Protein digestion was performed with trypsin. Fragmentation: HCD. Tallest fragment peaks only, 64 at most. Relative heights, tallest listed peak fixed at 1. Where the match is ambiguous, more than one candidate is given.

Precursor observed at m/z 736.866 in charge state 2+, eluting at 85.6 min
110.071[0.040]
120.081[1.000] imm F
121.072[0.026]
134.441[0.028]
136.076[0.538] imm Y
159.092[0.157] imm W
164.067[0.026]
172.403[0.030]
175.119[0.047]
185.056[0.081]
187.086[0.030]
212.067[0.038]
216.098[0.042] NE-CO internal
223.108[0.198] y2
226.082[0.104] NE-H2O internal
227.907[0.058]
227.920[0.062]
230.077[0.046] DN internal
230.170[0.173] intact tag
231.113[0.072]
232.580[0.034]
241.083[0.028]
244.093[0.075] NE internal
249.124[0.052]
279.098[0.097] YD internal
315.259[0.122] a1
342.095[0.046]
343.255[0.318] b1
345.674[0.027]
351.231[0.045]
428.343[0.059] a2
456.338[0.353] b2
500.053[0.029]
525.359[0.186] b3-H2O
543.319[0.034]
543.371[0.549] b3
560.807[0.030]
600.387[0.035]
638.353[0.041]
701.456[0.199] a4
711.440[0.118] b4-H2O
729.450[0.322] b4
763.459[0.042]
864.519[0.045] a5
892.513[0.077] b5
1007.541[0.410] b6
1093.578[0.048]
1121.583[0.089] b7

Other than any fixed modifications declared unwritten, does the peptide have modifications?
Yes. Modification entry: a TMT 6/10/11-plex tag on the N-terminus.

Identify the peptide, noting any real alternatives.
- (+229.16)-LISWYDNEFG | 99%

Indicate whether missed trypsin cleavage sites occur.
Missed sites: 0.

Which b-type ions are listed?
b1, b2, b3, b4, b5, b6 and b7.

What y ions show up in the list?
y2.